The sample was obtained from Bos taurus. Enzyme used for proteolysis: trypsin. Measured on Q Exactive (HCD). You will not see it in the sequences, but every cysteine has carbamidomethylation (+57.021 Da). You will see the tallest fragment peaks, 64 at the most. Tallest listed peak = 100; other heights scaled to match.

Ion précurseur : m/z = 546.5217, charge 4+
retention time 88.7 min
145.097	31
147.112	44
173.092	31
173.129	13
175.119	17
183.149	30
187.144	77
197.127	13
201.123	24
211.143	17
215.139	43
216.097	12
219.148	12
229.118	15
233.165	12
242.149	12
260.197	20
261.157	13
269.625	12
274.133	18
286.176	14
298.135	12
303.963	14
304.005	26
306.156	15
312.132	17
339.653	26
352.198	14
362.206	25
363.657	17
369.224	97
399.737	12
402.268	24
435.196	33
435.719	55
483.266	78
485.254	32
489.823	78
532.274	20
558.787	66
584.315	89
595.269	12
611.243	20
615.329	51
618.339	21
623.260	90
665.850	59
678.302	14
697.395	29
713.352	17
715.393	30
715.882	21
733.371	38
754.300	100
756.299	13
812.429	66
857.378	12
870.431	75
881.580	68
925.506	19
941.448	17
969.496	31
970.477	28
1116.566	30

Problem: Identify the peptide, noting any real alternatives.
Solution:
* PAHEMGMVTIFVHDTDAALK, 99%

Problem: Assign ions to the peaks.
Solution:
| m/z | ion |
|---|---|
| 147.112 | y1 |
| 260.197 | y2 |
| 402.268 | y4 |
| 618.339 | y6 |
| 733.371 | y7 |
| 870.431 | y8 |
| 435.719 | y8 2+ |
| 969.496 | y9 |
| 485.254 | y9 2+ |
| 1116.566 | y10 |
| 558.787 | y10 2+ |
| 615.329 | y11 2+ |
| 665.850 | y12 2+ |
| 715.393 | y13 2+ |
| 306.156 | b3 |
| 435.196 | b4 |
| 623.260 | b6 |
| 312.132 | b6 2+ |
| 754.300 | b7 |
| 595.269 | a6 |
| 362.206 | int(TIF) |

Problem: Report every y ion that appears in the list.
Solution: y1, y2, y4, y6, y7, y8, y9, y10, y11, y12 and y13.

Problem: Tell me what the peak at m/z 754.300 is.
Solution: m/z 754.300: b7, the first 7 residues (PAHEMGM), charge 1+.

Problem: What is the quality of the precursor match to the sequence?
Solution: The computed m/z is 546.5211; the error is therefore +1.2 ppm.